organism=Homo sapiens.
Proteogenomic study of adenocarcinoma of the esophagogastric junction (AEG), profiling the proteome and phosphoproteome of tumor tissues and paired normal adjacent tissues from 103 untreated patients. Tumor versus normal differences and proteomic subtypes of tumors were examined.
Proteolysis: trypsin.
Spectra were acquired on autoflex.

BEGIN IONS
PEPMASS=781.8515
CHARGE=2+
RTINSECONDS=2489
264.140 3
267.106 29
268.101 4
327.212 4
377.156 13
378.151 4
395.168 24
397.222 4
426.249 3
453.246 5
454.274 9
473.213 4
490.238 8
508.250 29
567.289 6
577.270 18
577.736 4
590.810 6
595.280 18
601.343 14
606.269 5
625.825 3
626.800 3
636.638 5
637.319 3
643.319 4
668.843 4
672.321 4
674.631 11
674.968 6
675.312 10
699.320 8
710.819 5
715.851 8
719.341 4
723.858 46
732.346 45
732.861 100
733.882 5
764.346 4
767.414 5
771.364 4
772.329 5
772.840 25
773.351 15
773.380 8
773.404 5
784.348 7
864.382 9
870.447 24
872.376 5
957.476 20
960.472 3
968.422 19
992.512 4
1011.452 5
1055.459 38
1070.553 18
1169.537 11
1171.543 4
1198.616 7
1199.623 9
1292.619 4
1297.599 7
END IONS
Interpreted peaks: 267.106 [b2], 377.156 [b3-H2O], 395.168 [b3], 454.274 [y4-H3PO4], 490.238 [b4-H2O], 508.250 [b4], 567.289 [a5], 577.270 [b5-H2O], 595.280 [b5], 601.343 [y5-H3PO4], 675.312 [b6-NH3], 699.320 [y5], 732.861 [precursor-H3PO4 2+], 772.840 [precursor-H2O 2+], 864.382 [b8], 870.447 [y8-H3PO4], 957.476 [y9-H3PO4], 968.422 [y8], 1011.452 [b9], 1055.459 [y9], 1070.553 [y10-H3PO4], 1198.616 [y11-H3PO4], 1199.623 [y11-H3PO4 isotope]
Top candidate: EHQISPGDFPS[Phospho]LR
Confidence in the match: 99%
Formula: C65H100N19O24P | Monoisotopic mass: 1561.6926 Da | Precursor error: -2.7 ppm | Explained intensity: 61% | Cleavages seen: 6 of 12 | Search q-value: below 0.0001 | Organism: Homo sapiens | Measured neutral mass: 1561.688 Da | Order not fixed by the main ion series: E1-H2, P6-D8, P10-R13